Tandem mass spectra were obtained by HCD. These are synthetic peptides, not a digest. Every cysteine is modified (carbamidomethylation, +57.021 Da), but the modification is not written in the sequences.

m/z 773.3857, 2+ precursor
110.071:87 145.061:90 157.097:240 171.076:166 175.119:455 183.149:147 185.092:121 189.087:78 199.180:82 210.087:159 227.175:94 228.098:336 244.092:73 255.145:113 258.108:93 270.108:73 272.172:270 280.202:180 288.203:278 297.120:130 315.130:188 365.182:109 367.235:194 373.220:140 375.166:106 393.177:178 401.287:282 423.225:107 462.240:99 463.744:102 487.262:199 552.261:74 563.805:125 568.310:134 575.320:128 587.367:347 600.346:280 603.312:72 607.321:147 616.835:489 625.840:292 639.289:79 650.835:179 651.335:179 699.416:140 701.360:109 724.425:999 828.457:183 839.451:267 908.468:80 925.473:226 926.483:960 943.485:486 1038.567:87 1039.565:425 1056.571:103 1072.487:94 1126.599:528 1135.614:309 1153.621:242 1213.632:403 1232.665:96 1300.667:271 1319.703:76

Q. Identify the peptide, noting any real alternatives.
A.
- GSTSSSLSDHWLLR | 99%

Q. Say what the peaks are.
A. y5 724.425; y7 926.483; y9 1126.599; y1 175.119; y8 1039.565; y10 1213.632; y4 587.367; b3-H2O 228.098; y3 401.287; y2 288.203; y11 1300.667; y6 839.451; b4-H2O 315.130; y11 2+ 13C 651.335; y11 2+ 650.835; internal ST-H2O 171.076; y10 2+ 607.321; y9 2+ 563.805; y12 2+ 701.360; y7 2+ 463.744; internal LL 227.175; b2 145.061; immonium H 110.071; internal LL-CO 199.180; y7-H2O 908.468; internal ST 189.087